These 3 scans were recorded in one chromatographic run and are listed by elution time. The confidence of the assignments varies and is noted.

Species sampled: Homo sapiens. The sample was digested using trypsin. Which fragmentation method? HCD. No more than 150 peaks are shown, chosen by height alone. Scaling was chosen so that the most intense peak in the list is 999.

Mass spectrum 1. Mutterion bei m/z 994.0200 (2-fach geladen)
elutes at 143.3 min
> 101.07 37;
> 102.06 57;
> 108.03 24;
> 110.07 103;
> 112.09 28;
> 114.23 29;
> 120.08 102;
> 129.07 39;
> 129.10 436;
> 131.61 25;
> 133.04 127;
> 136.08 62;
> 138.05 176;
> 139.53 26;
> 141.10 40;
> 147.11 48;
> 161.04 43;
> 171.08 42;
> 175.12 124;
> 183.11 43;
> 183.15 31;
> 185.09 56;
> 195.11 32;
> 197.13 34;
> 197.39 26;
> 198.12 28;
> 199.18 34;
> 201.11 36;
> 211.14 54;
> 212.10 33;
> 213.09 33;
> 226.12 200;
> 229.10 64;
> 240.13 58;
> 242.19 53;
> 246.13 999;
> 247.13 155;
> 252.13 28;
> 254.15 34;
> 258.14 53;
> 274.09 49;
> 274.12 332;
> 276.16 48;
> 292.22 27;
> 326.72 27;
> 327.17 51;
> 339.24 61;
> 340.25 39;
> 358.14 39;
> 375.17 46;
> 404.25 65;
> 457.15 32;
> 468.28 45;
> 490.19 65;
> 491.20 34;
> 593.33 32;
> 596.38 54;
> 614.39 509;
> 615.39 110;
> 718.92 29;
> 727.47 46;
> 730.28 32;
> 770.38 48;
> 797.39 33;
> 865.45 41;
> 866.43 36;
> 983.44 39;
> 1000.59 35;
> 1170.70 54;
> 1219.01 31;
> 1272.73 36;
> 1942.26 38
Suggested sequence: C(+57.02)ITDPQTGLC(+57.02)LLPLKEK picked at isotope +1, 0.60 or C(+57.02)ITDPQ(+0.98)TGLC(+57.02)LLPLKEK, 0.30
Either deamidation, or the instrument picked a heavier isotope.
What each peak is under the best match: 246.13 = a2 | 614.39 = y5 | 129.10 = y1-H2O | 274.12 = b2 | 226.12 = PQ internal | 247.13 = a2 M+1 | 133.04 = a1 | 615.39 = y5 M+1 | 490.19 = b4 | 404.25 = y3 | 339.24 = PLK internal | 102.06 = imm(E) | 185.09 = DP-CO internal | 596.38 = y5-H2O | 1170.70 = y10 | 211.14 = LP internal | 258.14 = y2-H2O | 242.19 = LK internal | 327.17 = PQT internal | 276.16 = y2 | 147.11 = y1 | 727.47 = y6 | 375.17 = b3 | 468.28 = PLKE internal | 101.07 = imm(Q) | 1000.59 = y8 | 491.20 = b4 M+1 | 213.09 = DP internal | 183.15 = LP-CO internal | 198.12 = PQ-CO internal

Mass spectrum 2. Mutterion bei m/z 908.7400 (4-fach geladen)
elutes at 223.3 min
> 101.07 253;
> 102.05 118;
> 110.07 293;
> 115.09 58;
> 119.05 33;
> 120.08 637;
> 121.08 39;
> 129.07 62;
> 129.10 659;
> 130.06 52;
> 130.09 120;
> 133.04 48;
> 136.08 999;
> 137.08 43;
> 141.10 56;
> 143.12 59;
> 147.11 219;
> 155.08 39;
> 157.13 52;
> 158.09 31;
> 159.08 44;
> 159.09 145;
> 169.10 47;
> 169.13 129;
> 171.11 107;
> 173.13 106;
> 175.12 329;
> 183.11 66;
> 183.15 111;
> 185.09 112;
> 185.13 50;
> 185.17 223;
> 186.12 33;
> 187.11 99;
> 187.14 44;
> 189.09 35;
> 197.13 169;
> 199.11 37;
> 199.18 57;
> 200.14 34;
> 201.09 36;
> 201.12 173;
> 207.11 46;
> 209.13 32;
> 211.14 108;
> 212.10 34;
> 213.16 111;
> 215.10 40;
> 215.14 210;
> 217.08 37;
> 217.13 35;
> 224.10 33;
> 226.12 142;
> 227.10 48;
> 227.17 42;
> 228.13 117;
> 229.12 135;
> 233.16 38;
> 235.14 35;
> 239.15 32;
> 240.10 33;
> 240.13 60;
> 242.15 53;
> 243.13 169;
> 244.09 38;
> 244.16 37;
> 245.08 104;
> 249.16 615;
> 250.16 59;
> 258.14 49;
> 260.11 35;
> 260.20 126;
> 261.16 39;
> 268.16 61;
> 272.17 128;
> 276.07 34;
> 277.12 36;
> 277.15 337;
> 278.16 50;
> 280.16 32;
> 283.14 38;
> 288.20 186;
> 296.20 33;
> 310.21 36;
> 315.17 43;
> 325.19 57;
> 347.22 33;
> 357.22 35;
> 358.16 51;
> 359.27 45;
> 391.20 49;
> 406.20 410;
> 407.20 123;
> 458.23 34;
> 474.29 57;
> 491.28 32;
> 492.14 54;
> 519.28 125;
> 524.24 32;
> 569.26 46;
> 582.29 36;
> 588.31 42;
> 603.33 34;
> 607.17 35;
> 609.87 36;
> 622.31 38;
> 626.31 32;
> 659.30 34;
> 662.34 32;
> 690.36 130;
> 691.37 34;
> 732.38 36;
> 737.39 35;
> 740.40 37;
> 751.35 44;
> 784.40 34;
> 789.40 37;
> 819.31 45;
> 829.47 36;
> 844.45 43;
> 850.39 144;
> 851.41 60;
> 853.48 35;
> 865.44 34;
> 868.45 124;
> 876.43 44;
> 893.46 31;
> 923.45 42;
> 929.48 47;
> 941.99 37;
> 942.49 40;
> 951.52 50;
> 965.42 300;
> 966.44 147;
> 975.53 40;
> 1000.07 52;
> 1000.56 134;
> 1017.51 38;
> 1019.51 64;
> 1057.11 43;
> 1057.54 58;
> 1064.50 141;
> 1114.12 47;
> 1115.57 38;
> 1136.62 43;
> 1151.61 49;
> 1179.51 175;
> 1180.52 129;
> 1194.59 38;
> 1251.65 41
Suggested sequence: YIEIYVQKVN(+0.98)PSRLPVVIGGLLDVDC(+57.02)SEDVIK, 0.75 or YIEIYVQ(+0.98)KVNPSRLPVVIGGLLDVDC(+57.02)SEDVIK, 0.25
The doubt is over which residue is modified.
What each peak is under the best match: 136.08 = imm(Y) | 129.10 = y1-H2O | 249.16 = a2 | 406.20 = b3 | 277.15 = b2 | 965.42 = y8 | 101.07 = imm(Q) | 147.11 = y1 | 1179.51 = y10 | 850.39 = y7 | 1064.50 = y9 | 1000.56 = b17²⁺ | 690.36 = y6 | 1180.52 = y10 M+1 | 260.20 = y2 | 519.28 = b4 | 407.20 = b3 M+1 | 130.09 = y1-NH3 | 102.05 = imm(E) | 228.13 = IGG internal | 250.16 = a2 M+1 | 474.29 = y4 | 492.14 = DC(+57.02)SE internal | 278.16 = b2 M+1 | 391.20 = YVQ internal | 133.04 = imm(C(cam)) | 1114.12 = b20²⁺ | 359.27 = y3 | 137.08 = imm(Y) M+1 | 1057.11 = b18²⁺ | 1136.62 = b9 | 844.45 = b14-NH3²⁺ | 1251.65 = b10 | 691.37 = y6 M+1 | 603.33 = y5 | 296.20 = PVV internal | 524.24 = y9-NH3²⁺ | 491.28 = a4

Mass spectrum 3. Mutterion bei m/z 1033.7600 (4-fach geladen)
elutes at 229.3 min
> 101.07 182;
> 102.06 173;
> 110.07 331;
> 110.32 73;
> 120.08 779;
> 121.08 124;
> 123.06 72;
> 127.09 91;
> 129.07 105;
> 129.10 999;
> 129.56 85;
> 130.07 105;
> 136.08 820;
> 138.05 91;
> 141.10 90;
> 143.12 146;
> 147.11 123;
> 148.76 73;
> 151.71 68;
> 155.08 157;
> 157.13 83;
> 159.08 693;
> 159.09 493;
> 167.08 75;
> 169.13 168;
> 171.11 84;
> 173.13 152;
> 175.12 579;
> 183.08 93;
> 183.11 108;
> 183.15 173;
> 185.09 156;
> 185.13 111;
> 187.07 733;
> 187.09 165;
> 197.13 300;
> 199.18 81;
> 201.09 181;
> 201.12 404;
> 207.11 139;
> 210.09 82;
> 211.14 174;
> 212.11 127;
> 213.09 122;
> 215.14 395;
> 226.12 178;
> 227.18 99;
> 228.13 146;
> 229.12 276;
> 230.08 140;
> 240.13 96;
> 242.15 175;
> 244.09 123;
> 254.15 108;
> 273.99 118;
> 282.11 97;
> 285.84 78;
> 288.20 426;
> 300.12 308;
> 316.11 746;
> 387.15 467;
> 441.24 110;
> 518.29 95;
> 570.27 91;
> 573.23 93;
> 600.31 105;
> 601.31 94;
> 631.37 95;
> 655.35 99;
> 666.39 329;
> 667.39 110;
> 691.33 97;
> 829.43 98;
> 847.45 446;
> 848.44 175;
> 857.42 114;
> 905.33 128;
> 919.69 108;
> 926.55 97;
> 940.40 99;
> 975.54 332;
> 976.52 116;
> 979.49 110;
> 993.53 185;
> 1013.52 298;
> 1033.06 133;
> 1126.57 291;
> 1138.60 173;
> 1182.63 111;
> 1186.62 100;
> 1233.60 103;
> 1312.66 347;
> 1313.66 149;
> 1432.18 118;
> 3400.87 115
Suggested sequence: DAEAWFNEKSKELTTEIDNNIEQISSYKSEITELR picked at isotope +1, 0.90
What each peak is: 136.08 = imm(Y) | 120.08 = imm(F) | 316.11 = b3 | 187.07 = b2 | 159.08 = a2 | 175.12 = y1 | 159.09 = imm(W) | 387.15 = b4 | 847.45 = y7 | 288.20 = y2 | 201.12 = IS internal | 215.14 = LT internal | 1312.66 = y11 | 975.54 = y8 | 197.13 = LT-H2O internal | 1126.57 = y19²⁺ | 229.12 = ID internal | 101.07 = imm(Q) | 201.09 = AE internal | 242.15 = QI internal | 102.06 = imm(E) | 1138.60 = y9 | 173.13 = IS-CO internal | 1313.66 = y11 M+1 | 228.13 = NI internal | 230.08 = DN internal | 121.08 = imm(F) M+1 | 244.09 = NE internal | 183.11 = IS-H2O internal | 829.43 = y7-H2O | 631.37 = y5 | 518.29 = y4 | 183.08 = AE-H2O internal | 573.23 = b5